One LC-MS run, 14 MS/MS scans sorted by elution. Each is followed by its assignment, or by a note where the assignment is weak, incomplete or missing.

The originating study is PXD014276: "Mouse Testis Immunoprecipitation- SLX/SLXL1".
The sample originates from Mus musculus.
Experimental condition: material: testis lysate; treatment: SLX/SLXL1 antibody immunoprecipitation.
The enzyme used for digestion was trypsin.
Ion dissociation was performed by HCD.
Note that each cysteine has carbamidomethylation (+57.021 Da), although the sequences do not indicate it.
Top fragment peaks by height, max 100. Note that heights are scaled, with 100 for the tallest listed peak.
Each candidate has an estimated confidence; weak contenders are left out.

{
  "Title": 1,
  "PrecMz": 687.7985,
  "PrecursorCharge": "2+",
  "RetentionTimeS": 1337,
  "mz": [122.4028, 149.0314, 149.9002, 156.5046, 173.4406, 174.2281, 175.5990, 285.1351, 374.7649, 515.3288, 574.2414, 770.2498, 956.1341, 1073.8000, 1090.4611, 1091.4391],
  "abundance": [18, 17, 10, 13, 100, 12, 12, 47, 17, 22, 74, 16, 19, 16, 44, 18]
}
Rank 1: FHCQAASDSSHK, probability 60%
Peak assignments:
mz,ion
285.1351,b2
1090.4611,y10
1091.4391,b10

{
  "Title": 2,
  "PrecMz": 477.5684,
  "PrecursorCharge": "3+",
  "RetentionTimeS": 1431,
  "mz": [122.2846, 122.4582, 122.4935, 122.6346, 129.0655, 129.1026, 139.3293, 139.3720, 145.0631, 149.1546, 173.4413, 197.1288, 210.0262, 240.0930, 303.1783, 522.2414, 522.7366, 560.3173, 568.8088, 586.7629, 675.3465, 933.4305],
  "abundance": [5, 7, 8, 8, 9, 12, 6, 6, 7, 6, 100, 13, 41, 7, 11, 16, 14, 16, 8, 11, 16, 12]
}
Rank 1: QIQQEEDEKQR, probability 90%
Modified residues: none | Calculated mass: 1429.6797 Da | Source protein: Microtubule nucleation factor SSNA1 (Ssna1, Q9JJ94) | Residues whose order the peaks leave open: Q1-Q4, E8-K9, Q10-R11
Peak assignments:
mz,ion
675.3465,y5
560.3173,y4
522.2414,y8-H2O++
522.7366,y8-NH3++
933.4305,y7
586.7629,y9-NH3++
303.1783,y2

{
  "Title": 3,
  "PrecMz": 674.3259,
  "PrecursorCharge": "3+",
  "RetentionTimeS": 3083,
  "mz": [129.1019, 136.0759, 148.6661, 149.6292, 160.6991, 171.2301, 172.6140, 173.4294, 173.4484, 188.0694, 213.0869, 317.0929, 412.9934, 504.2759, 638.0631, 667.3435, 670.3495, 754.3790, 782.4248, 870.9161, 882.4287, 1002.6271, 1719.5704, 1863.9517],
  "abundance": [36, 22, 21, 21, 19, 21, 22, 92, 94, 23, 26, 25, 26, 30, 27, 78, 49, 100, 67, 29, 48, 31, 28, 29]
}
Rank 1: LKADQNPDEQQSYSEIR, probability 90%
Modified residues: none | Calculated mass: 2019.9498 Da | Source protein: CEP295 N-terminal-like protein (Cep295nl, Q497N6) | Residues whose order the peaks leave open: L1-N6, P7-D8, E9-S12, S14-R17
Peak assignments:
mz,ion
667.3435,y5
670.3495,b6
882.4287,b8
504.2759,y4
136.0759,immonium Y

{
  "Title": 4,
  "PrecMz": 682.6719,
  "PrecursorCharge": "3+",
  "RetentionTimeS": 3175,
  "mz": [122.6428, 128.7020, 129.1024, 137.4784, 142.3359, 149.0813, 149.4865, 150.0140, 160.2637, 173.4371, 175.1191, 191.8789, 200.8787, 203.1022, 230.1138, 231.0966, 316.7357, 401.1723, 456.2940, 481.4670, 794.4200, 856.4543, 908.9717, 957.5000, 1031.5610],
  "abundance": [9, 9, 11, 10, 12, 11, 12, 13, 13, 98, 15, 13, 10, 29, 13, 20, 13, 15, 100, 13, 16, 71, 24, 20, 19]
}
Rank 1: TETQDTAVDKTPSTDPALR, probability 90%
Modified residues: none | Calculated mass: 2044.9913 Da | Source protein: Acrosomal protein KIAA1210 (Kiaa1210, E9Q0C6) | Residues whose order the peaks leave open: T1-E2, T3-K10, P12-D15, P16-L18
Peak assignments:
mz,ion
456.2940,y4
856.4543,y8
203.1022,a2
957.5000,y9
231.0966,b2
175.1191,y1
230.1138,int. TQ

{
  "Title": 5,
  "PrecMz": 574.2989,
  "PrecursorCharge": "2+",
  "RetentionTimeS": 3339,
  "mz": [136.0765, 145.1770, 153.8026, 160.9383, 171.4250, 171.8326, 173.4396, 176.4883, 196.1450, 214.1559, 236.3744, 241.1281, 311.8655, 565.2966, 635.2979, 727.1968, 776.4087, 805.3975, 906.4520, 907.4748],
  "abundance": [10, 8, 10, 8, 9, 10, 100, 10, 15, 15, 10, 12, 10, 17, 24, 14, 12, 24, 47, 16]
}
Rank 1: QLTGLNCSVR, probability 90%
Modified residues: only the fixed ones | Calculated mass: 1146.5815 Da | Source protein: Nuclear pore complex protein Nup50 (Nup50l, Q3V2K7) | Residues whose order the peaks leave open: Q1-L2, G4-L5, N6-R10
Peak assignments:
mz,ion
906.4520,y8
805.3975,y7
635.2979,y5
565.2966,prec-H2O++
214.1559,a2

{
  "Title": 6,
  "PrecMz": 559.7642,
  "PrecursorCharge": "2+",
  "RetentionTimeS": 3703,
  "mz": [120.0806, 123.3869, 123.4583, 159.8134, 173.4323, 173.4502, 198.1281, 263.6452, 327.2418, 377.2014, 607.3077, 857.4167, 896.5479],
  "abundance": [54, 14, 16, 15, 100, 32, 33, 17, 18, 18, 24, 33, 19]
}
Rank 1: FNSYMVTEK, probability 90%
Modified residues: none | Calculated mass: 1117.5114 Da | Source protein: Intraflagellar transport protein 81 homolog (Ift81, O35594) | Residues whose order the peaks leave open: F1-N2, S3-Y4, M5-V6, T7-K9
Peak assignments:
mz,ion
120.0806,immonium F
857.4167,y7
607.3077,y5
377.2014,y3

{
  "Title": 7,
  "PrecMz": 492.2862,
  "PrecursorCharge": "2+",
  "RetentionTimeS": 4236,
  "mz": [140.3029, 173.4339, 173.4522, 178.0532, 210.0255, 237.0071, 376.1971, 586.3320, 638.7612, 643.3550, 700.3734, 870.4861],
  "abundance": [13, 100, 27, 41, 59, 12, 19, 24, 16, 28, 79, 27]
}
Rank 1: LGLGGPIGSGR, probability 99%
Modified residues: none | Calculated mass: 982.5560 Da | Source protein: Epimerase family protein SDR39U1 (Sdr39u1, Q5M8N4) | Residues whose order the peaks leave open: G2-L3, P6-I7, G8-R11
Peak assignments:
mz,ion
700.3734,y8
643.3550,y7
870.4861,y10
586.3320,y6
376.1971,y4

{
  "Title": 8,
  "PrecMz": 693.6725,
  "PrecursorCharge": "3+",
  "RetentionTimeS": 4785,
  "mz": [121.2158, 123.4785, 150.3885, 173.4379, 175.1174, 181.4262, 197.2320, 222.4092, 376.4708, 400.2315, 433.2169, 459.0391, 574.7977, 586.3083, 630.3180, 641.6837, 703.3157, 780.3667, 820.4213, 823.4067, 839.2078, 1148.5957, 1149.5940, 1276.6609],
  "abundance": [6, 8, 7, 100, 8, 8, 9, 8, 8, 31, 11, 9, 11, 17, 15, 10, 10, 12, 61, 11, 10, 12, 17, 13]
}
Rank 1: SSQGSQDLQGTGLPHWPQR, probability 90%
Modified residues: none | Calculated mass: 2077.9930 Da | Source protein: Radial spoke head protein 6 homolog A (Rsph6a, Q8CDR2) | Residues whose order the peaks leave open: S1-L8, G10-L13, P14-H15, P17-Q18
Peak assignments:
mz,ion
820.4213,y6
400.2315,y3
586.3083,y4
1149.5940,y10 isotope
630.3180,y11-NH3++
1276.6609,y11
1148.5957,y10
574.7977,y10++
175.1174,y1

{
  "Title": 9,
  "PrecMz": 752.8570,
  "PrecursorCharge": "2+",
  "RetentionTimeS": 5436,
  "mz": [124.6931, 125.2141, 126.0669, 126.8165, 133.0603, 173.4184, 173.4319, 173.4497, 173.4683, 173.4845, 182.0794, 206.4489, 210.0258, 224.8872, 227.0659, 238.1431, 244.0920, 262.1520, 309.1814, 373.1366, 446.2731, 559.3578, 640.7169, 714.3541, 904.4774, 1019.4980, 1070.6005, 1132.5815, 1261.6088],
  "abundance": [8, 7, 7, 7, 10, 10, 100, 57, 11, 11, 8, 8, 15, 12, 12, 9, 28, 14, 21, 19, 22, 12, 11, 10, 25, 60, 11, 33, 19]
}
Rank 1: DQEIDNCALALSR, probability 99%
Modified residues: only the fixed ones | Calculated mass: 1503.6988 Da | Source protein: Coiled-coil domain-containing protein 39 (Ccdc39, Q9D5Y1) | Residues whose order the peaks leave open: D1-Q2, N6-A8, A10-L11, S12-R13
Peak assignments:
mz,ion
1019.4980,y9
1132.5815,y10
244.0920,b2
904.4774,y8
446.2731,y4
373.1366,b3
262.1520,y2
559.3578,y5
227.0659,b2-NH3

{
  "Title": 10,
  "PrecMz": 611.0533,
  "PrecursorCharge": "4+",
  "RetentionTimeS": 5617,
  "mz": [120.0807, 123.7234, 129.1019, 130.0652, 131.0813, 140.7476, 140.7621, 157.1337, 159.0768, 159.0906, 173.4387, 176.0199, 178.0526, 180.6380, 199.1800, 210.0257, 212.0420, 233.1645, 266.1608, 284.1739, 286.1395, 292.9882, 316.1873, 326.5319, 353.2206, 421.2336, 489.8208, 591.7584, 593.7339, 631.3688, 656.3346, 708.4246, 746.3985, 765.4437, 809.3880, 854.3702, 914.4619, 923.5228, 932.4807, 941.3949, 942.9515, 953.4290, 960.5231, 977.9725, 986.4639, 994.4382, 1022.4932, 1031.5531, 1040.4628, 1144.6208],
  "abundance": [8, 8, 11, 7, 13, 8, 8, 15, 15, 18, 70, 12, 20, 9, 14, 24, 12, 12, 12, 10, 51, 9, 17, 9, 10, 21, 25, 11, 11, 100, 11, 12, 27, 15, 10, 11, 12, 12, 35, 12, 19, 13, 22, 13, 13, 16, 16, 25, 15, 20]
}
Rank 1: GDLLASGSDDQHTIVWDPLHHK, probability 90%
Modified residues: none | Calculated mass: 2440.1771 Da | Source protein: WD and tetratricopeptide repeats protein 1 (Wdtc1, Q80ZK9) | Residues whose order the peaks leave open: G1-L3, L4-A5, G7-T13, P18-L19, H21-K22
Peak assignments:
mz,ion
631.3688,y5
286.1395,b3
932.4807,y7
746.3985,y6
1031.5531,y8
421.2336,y3
1144.6208,y9
942.9515,y16++
159.0906,immonium W
316.1873,y5++
159.0768,int. AS
977.9725,y17-NH3++
986.4639,y17++
131.0813,int. AS-CO
914.4619,y7-H2O
266.1608,y2-H2O
129.1019,y1-H2O
284.1739,y2

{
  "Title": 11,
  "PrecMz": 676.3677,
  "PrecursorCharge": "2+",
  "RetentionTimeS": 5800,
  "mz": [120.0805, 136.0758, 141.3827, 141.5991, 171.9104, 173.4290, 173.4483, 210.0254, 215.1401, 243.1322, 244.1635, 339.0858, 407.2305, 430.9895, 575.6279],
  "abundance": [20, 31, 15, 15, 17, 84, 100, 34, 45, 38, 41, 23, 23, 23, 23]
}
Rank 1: LEYNAAVALYPK, probability 90%
Modified residues: none | Calculated mass: 1350.7184 Da | Source protein: Disintegrin and metalloproteinase domain-containing protein 5 (Adam5, Q3TTE0) | Residues whose order the peaks leave open: L1-E2, Y3-L9, P11-K12
Peak assignments:
mz,ion
215.1401,a2
244.1635,y2
243.1322,b2
136.0758,immonium Y
407.2305,y3

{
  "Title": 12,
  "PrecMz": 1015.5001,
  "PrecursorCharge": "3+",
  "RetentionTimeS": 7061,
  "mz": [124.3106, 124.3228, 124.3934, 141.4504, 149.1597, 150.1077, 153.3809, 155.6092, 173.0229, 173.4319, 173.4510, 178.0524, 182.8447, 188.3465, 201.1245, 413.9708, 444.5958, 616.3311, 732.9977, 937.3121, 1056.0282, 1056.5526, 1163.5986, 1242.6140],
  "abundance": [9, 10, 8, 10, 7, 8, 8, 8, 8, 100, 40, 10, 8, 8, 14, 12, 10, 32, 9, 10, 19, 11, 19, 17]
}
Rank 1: VTISCSASQGISNYLNWYQQKPDGTVK, probability 60%
Peak assignments:
mz,ion
616.3311,y6
1056.0282,y18++
1163.5986,y10
1242.6140,y22++
201.1245,b2

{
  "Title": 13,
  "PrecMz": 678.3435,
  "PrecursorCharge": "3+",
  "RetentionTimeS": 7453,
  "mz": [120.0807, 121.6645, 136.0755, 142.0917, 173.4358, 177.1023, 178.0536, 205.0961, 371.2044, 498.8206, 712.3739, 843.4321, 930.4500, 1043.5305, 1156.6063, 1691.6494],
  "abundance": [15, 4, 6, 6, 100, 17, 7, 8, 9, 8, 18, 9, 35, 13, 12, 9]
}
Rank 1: GFTSQVEQLISMGANVHSK, probability 90%
Modified residues: none | Calculated mass: 2032.0048 Da | Source protein: 3'-5' RNA helicase YTHDC2 (Ythdc2, B2RR83) | Residues whose order the peaks leave open: G1-F2, T3-Q8, S11-M12, G13-V16, H17-K19
Peak assignments:
mz,ion
930.4500,y9
712.3739,y7
177.1023,a2
120.0807,immonium F
1043.5305,y10
1156.6063,y11
371.2044,y3
205.0961,b2

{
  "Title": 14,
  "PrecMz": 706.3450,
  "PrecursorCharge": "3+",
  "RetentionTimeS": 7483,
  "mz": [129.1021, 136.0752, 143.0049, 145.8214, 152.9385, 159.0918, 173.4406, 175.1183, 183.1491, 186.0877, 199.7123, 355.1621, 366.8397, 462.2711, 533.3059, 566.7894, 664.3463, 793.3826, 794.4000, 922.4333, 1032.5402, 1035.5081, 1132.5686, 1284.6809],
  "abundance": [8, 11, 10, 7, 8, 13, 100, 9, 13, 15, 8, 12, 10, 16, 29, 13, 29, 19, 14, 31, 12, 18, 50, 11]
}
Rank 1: ANTPAADVSSAPLEEMASSLR, probability 90%
Modified residues: none | Calculated mass: 2116.0106 Da | Source protein: Inactive serine protease 39 (Prss39, O70169) | Residues whose order the peaks leave open: A1-N2, T3-A11, S18-L20
Peak assignments:
mz,ion
1132.5686,y10
922.4333,y8
664.3463,y6
533.3059,y5
793.3826,y7
1035.5081,y9
462.2711,y4
186.0877,b2
566.7894,y10++
355.1621,int. PAAD
175.1183,y1